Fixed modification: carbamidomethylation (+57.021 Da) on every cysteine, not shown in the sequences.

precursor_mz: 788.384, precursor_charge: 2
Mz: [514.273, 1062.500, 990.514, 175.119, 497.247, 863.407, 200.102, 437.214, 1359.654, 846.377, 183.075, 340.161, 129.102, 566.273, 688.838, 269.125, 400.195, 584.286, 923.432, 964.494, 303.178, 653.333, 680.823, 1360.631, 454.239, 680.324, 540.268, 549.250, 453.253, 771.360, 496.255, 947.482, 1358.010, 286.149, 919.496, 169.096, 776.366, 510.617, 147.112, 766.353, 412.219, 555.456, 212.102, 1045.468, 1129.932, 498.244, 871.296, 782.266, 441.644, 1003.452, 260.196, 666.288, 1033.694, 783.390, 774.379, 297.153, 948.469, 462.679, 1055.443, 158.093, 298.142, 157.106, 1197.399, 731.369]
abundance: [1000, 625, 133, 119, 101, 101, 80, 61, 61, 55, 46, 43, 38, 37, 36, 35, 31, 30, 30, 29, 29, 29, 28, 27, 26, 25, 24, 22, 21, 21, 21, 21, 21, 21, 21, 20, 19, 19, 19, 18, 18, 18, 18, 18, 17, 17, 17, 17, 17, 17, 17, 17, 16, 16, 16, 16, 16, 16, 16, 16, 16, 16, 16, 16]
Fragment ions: 514.273 (y4+), 1062.500 (b9+), 175.119 (y1+), 497.247 (y4-NH3+), 200.102 (b2+), 1359.654 (y11-NH3+), 183.075 (b2-NH3+), 340.161 (internal-PNQ), 566.273 (internal-RFFD), 688.838 (y11++), 400.195 (y3-NH3+), 923.432 (y7+), 303.178 (y2+), 653.333 (b6+), 680.823 (y11-NH3++ isotope), 454.239 (internal-PAER), 680.324 (y11-NH3++), 540.268 (y8++), 947.482 (b8+), 286.149 (y2-NH3+), 169.096 (internal-PA), 776.366 (y6+), 212.102 (internal-PN), 1045.468 (b9-NH3+), 297.153 (b3+), 158.093 (y1-NH3+), 298.142 (internal-PAE), 157.106 (y1-H2O+)
Matches:
1. AQPAERFFDPNQR - 99%
PTMs: none; Chemical formula: C69H102N22O21; Calculated mass: 1574.7590 Da; Intensity explained: 72%

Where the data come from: Conditions of this sample: run type: standard. The spectra were recorded with HCD fragmentation. These are synthetic peptides, not a digest.